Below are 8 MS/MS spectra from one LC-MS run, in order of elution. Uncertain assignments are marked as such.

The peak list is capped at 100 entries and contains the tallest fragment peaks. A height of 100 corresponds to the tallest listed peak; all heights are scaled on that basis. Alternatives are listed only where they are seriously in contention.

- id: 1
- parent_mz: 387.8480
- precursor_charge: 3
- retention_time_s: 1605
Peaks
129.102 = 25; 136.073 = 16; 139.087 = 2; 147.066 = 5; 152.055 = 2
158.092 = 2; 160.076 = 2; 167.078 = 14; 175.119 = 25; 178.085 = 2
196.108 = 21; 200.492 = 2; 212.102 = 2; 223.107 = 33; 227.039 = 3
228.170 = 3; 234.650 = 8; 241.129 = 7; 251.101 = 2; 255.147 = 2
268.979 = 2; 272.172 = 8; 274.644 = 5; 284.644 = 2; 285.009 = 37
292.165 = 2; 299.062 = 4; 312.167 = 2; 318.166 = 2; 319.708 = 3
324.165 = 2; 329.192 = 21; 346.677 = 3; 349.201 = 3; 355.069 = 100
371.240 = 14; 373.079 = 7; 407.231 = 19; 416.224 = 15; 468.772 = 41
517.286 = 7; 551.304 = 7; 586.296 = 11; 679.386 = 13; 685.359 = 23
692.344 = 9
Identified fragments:
| m/z | ion |
|---|---|
| 136.07 | Y immonium |
| 158.09 | y1-NH3 |
| 175.12 | y1 |
| 223.11 | a2 |
| 251.10 | b2 |
| 255.15 | y2-NH3 |
| 272.17 | y2 |
| 312.17 | y3-NH3 |
| 329.19 | y3 |
| 407.23 | y8-H3PO4²⁺ |
| 416.22 | y4 |
| 586.30 | y6-H3PO4 |
| 685.36 | y7-H3PO4 |
Proposed peptides:
#1 SYKVS[+79.9663]TSGPR (70%)
#2 SYKVST[+79.9663]SGPR (25%)
Source protein: Keratin, type II cytoskeletal 8 (KRT8, P05787); Location: 9-18

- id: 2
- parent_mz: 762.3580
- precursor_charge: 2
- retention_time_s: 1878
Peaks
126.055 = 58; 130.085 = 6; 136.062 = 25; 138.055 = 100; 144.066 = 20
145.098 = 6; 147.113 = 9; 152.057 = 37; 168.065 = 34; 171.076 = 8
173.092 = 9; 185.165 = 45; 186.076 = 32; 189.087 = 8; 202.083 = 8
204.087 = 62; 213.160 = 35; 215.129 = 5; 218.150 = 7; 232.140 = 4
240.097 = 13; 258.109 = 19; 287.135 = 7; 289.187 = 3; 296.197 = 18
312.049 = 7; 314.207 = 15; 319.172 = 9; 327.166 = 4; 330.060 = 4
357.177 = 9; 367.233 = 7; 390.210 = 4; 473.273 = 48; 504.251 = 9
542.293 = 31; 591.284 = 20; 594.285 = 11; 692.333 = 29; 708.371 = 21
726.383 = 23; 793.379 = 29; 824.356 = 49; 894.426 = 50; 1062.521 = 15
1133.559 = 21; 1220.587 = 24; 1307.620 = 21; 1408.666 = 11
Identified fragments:
| m/z | ion |
|---|---|
| 130.09 | y1-NH3 |
| 147.11 | y1 |
| 185.17 | a2 |
| 213.16 | b2 |
| 218.15 | y2 |
| 287.14 | internal-TAN |
| 289.19 | y3 |
| 296.20 | b3-H2O |
| 314.21 | b3 |
| 327.17 | internal-PSAA |
| 367.23 | b4-H2O |
| 473.27 | y5 |
| 542.29 | y6-H3PO4 |
| 726.38 | y8-H3PO4 |
| 824.36 | y8 |
Proposed peptides:
#1 VLTANSNPSS[+79.9663]PSAAK (95%)
Calculated monoisotopic mass: 1522.7029 Da; Backbone bonds with an ion: 7 of 14; Source protein: MRG/MORF4L-binding protein (MRGBP, Q9NV56); Location: 186-200

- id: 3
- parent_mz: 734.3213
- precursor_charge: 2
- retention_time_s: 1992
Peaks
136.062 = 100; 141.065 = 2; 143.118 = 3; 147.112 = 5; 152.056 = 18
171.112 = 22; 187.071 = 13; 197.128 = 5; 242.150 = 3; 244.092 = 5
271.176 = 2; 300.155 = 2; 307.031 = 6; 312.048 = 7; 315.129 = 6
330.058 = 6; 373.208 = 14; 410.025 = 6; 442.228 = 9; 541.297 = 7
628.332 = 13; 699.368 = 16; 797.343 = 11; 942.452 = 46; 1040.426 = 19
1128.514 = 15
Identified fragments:
| m/z | ion |
|---|---|
| 143.12 | a2 |
| 147.11 | y1 |
| 171.11 | b2 |
| 187.07 | internal-GE |
| 242.15 | b3 |
| 244.09 | internal-GEG |
| 315.13 | internal-GAGE |
| 373.21 | y3 |
| 442.23 | y4-H3PO4 |
| 541.30 | y5-H3PO4 |
| 628.33 | y6-H3PO4 |
| 699.37 | y7-H3PO4 |
| 797.34 | y7 |
| 942.45 | y10-H3PO4 |
| 1040.43 | y10 |
| 1128.51 | y12-H3PO4 |
Proposed peptides:
#1 LGAGEGGEASVS[+79.9663]PEK (99%)
Calculated monoisotopic mass: 1466.6290 Da; Backbone bonds with an ion: 6 of 14; Source protein: Treacle protein (TCOF1, Q13428); Location: 1367-1381

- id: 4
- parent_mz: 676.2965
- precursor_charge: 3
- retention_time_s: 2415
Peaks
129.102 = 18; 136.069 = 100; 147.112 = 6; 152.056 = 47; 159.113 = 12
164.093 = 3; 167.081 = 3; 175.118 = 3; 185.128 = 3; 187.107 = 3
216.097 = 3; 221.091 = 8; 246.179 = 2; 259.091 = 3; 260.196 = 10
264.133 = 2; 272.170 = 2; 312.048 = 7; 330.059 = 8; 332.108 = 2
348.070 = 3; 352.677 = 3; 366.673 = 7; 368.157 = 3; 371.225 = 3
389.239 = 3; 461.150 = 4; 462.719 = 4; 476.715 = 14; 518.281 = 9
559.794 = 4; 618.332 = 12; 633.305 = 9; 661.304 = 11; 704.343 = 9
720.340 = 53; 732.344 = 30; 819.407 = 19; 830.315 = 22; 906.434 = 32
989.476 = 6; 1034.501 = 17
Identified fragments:
| m/z | ion |
|---|---|
| 129.10 | y1-H2O |
| 147.11 | y1 |
| 159.11 | internal-SV-CO |
| 187.11 | internal-SV |
| 216.10 | b2 |
| 221.09 | internal-YG |
| 259.09 | internal-EE |
| 260.20 | y2 |
| 332.11 | internal-SDE |
| 366.67 | b7-H3PO4²⁺ |
| 371.23 | y3-H2O |
| 389.24 | y3 |
| 461.15 | internal-SDEE |
| 476.72 | b9-H3PO4²⁺ |
| 518.28 | y4 |
| 633.31 | y5 |
| 661.30 | b6-H3PO4 |
| 720.34 | y6 |
| 732.34 | b7-H3PO4 |
| 819.41 | y7 |
| 830.32 | b7 |
| 906.43 | y8 |
| 1034.50 | y10 |
Proposed peptides:
#1 SQRYS[+79.9663]GAYGASVSDEELK (95%)
#2 S[+79.9663]QRYSGAYGASVSDEELK (5%)
Calculated monoisotopic mass: 2025.8681 Da; Backbone bonds with an ion: 11 of 17; Source protein: MICOS complex subunit MIC19 (CHCHD3, Q9NX63); Location: 46-63

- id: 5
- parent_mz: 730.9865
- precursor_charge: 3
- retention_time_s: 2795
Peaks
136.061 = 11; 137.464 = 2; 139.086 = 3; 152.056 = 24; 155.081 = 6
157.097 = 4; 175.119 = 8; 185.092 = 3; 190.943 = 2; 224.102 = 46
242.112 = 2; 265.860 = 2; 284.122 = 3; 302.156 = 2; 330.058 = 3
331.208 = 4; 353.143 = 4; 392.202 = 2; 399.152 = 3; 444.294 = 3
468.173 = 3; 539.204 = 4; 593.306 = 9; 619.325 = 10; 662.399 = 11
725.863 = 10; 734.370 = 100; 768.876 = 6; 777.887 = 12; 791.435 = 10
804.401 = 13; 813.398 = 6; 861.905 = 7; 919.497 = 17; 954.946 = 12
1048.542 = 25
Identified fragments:
| m/z | ion |
|---|---|
| 155.08 | internal-PG |
| 157.10 | a2 |
| 175.12 | y1 |
| 185.09 | b2 |
| 224.10 | b3-H2O |
| 242.11 | b3 |
| 284.12 | internal-PGE |
| 331.21 | y3 |
| 353.14 | b4-H2O |
| 399.15 | internal-PGED |
| 444.29 | y4 |
| 468.17 | b5-H2O |
| 539.20 | b6-H2O |
| 593.31 | y10²⁺ |
| 662.40 | y6 |
| 725.86 | y14-NH3²⁺ |
| 734.37 | y14²⁺ |
| 768.88 | y15-H3PO4²⁺ |
| 791.44 | y7 |
| 804.40 | y16-H3PO4²⁺ |
| 861.91 | y17-H3PO4²⁺ |
| 919.50 | y8 |
| 954.95 | y19-H3PO4²⁺ |
| 1048.54 | y9 |
Proposed peptides:
#1 SPGEDAS[+79.9663]PGAGHEQEAFLGVR (95%)
Calculated monoisotopic mass: 2189.9379 Da; Backbone bonds with an ion: 11 of 20; Source protein: Beta/gamma crystallin domain-containing protein 1 (CRYBG1, Q9Y4K1); Location: 274-294

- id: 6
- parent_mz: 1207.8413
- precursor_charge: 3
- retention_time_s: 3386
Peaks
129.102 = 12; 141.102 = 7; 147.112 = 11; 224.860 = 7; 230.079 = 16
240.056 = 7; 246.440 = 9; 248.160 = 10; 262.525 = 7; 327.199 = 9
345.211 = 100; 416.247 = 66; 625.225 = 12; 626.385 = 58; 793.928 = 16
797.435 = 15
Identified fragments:
| m/z | ion |
|---|---|
| 129.10 | y1-H2O |
| 147.11 | y1 |
| 248.16 | y2 |
| 327.20 | y3-H2O |
| 345.21 | y3 |
| 416.25 | y4 |
| 625.23 | b5 |
| 626.39 | y6 |
Proposed peptides:
#1 YM[+15.9949]AENPTAGVVQEEEEDNLEYDS[+79.9663]DGNPIAPTK (40%)
#2 YM[+15.9949]AENPT[+79.9663]AGVVQEEEEDNLEYDSDGNPIAPTK (15%)

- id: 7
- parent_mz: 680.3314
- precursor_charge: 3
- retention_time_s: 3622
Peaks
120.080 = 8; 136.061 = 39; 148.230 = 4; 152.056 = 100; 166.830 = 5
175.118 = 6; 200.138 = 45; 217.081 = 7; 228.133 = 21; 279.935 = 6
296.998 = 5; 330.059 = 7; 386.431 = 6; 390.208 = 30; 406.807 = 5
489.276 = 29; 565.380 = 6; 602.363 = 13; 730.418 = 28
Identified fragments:
| m/z | ion |
|---|---|
| 175.12 | y1 |
| 200.14 | a2 |
| 217.08 | internal-SE |
| 228.13 | b2 |
| 390.21 | y3 |
| 489.28 | y4 |
| 602.36 | y5 |
| 730.42 | y6 |
Proposed peptides:
#1 NLSELQDTS[+79.9663]LQQLVSQR (50%)
#2 NLS[+79.9663]ELQDTSLQQLVSQR (20%)
#3 NLSELQDT[+79.9663]SLQQLVSQR (15%)
Source protein: Deoxynucleotidyltransferase terminal-interacting protein 2 (DNTTIP2, Q5QJE6); Location: 322-338

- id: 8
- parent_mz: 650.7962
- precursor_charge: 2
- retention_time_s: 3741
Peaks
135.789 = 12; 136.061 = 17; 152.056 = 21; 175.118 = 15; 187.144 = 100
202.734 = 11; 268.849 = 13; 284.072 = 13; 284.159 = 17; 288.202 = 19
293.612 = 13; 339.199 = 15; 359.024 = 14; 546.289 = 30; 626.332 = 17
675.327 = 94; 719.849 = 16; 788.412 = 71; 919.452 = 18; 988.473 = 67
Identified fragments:
| m/z | ion |
|---|---|
| 175.12 | y1 |
| 187.14 | a2 |
| 284.16 | b3-H3PO4 |
| 288.20 | y2 |
| 546.29 | y4 |
| 675.33 | y5 |
| 788.41 | y6 |
| 919.45 | y7 |
| 988.47 | y8-H3PO4 |
Proposed peptides:
#1 TLS[+79.9663]MIEEEIR (95%)
Calculated monoisotopic mass: 1299.5782 Da; Backbone bonds with an ion: 6 of 9; Source protein: PALM2-AKAP2 fusion protein (PALM2AKAP2, Q9Y2D5); Location: 949-958

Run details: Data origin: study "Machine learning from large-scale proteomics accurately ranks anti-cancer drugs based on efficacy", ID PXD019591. Organism: Homo sapiens. Sample conditions: material: cancer cell line. Digestion of the proteins employed trypsin. MS/MS acquired on Q Exactive Plus.